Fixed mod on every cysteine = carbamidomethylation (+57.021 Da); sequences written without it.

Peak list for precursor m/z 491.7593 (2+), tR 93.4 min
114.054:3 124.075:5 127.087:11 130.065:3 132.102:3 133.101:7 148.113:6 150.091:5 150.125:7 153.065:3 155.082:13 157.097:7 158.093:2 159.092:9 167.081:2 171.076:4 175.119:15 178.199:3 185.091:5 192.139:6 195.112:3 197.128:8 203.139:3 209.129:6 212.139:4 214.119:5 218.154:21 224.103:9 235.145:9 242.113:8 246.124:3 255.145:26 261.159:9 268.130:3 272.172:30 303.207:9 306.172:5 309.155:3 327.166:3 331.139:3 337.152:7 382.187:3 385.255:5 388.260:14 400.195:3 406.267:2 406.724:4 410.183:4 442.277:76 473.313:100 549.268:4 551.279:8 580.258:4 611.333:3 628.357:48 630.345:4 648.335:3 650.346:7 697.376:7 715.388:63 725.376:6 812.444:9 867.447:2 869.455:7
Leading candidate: [Acetyl]-AGPSWGLPR
Confidence: 99%
Modifications: acetylation on the N-terminus
Matched intensity: 57%
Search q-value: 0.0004
Species: Mus musculus
Fragment ions: 114.054 = b1, 127.087 = int(GP-CO), 153.065 = b2-H2O, 155.082 = int(GP), 157.097 = int(PS-CO), 158.093 = y1-NH3, 159.092 = imm. W, 167.081 = int(PS-H2O), 171.076 = b2, 175.119 = y1, 185.091 = int(PS), 224.103 = int(GPS-H2O), 242.113 = int(GPS), 255.145 = y2-NH3, 268.130 = b3, 272.172 = y2, 306.172 = y5-NH3++, 331.139 = int(SWG), 337.152 = b4-H2O, 385.255 = y3, 406.724 = y7++, 442.277 = y4, 580.258 = b6-H2O, 611.333 = y5-NH3, 628.357 = y5, 697.376 = y6-H2O, 715.388 = y6, 812.444 = y7, 869.455 = y8

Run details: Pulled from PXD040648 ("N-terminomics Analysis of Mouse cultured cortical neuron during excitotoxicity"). Derived from Mus musculus. Recorded for this sample: strain: C57BL/6; material: primary cortical neurons (embryonic, 7 days in vitro); medium: neurobasal medium with B27; extract: N-terminal peptide enrichment (TAILS); fraction: fraction 1. Digestion protease: trypsin. Instrument used: LTQ Orbitrap. Fragmentation used: HCD.